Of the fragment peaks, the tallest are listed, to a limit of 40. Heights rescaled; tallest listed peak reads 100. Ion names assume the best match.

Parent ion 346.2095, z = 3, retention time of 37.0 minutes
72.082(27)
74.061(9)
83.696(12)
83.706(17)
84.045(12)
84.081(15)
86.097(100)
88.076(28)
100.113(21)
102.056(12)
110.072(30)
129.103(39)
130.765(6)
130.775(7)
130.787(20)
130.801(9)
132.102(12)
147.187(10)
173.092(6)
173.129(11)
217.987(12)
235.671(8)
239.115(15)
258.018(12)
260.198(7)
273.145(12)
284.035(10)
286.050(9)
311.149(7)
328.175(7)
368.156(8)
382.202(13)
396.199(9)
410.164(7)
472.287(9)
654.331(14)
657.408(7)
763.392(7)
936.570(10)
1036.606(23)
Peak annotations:
74.06 → a1
84.05 → immonium E-H2O
84.08 → immonium K-NH3
86.10 → immonium L/I
102.06 → immonium E
110.07 → immonium H
132.10 → y1
235.67 → y4++
239.12 → b2
260.20 → y2
368.16 → b3
Peptide call: THEAKPLKL
Probability correct: 99%
Other contenders: none found
PTMs: none
Calculated mass: 1035.6077 Da
Share of listed intensity explained: 37%
Bonds covered: 5 of 8
Protein: Golgi reassembly-stacking protein 2 (GORASP2, Q9H8Y8)
Residues: 155-163
Observed mass: 1035.607 Da
Residues the ladder does not order: T1-H2, A4-K5, P6-L7

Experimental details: Sampled organism(s): Homo sapiens. Experimental condition: material: lung tumor tissue; clinical group: non-small cell lung carcinoma; extract: MHC class I immunoprecipitation (W6/32), eluted peptides. Undigested sample; no protease applied. MS used: orbitrap.